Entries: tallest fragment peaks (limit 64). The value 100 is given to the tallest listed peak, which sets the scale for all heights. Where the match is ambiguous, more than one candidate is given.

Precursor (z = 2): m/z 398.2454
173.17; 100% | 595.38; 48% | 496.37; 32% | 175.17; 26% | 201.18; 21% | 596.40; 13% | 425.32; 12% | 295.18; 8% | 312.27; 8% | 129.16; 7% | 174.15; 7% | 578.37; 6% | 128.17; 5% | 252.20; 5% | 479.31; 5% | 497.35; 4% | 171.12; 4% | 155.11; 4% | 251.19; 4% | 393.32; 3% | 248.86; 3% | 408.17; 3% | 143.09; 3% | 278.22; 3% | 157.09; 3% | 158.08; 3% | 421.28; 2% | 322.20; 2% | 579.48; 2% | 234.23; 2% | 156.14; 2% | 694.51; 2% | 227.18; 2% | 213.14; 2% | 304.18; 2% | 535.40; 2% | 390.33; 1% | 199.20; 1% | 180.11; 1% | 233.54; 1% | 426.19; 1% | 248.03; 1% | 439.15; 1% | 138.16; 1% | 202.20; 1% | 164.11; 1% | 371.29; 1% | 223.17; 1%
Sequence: TAVVIHR
Confidence: high, 95%
Alternatives: none found
PTMs: none
Molecular formula: C35H62N12O9
Theoretical neutral mass: 794.4763 Da
Bond coverage: 4 of 6
Precursor neutral mass: 794.476 Da
Termini: one end was not made by the enzyme
Order taken from the database: T1-A2
Explained peaks:
155.11: b2-H2O+
157.09: y1-H2O+
173.17: b2+
175.17: y1+
295.18: y2-NH3+
312.27: y2+
425.32: y3+
426.19: y3+ isotope

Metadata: The sample material stems from Mycolicibacterium smegmatis. Sample details: material: whole cells; medium: Middlebrook 7H9; time: mid-exponential phase (OD600 0.8); genotype: wild type. Cleavage enzyme: trypsin. The data come from Orbitrap Fusion. MS2 resolution: low (0.5 m/z tolerance).